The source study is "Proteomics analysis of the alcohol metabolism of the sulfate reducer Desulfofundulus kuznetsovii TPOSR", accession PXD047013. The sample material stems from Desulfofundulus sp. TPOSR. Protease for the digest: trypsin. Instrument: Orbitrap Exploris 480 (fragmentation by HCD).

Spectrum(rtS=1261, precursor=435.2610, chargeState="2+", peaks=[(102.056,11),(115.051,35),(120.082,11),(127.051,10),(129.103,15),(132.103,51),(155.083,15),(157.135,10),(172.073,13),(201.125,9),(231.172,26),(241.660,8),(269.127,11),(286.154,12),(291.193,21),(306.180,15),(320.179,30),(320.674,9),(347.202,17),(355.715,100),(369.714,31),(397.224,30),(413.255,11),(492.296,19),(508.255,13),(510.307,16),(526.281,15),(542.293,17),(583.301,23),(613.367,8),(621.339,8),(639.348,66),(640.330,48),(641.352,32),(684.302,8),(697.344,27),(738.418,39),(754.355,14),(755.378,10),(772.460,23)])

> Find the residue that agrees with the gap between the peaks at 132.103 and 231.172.
The gap amounts to 99.069; the matching residue is valine (V) at residue mass 99.068.

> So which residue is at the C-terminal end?
Leucine or isoleucine, symbol L/I.

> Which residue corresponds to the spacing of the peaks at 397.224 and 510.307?
The gap comes to 113.083. The residue that fits is leucine or isoleucine (L/I), residue mass 113.084.

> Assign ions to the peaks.
y1 (132.103); y2 (231.172); y7 (772.460); b2 (155.083); b3 (269.127); b4 (397.224); b5 (510.307); b6 (639.348); b6++ (320.179); b7 (738.418); b7++ (369.714); b5-H2O (492.296); b6-H2O (621.339); GN internal (172.073); GNKL internal (413.255); immonium E (102.056)

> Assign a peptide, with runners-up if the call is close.
PGNKLEVL - 0.99

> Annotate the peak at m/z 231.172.
m/z 231.172: y2, the last 2 residues (VL), charge 1+.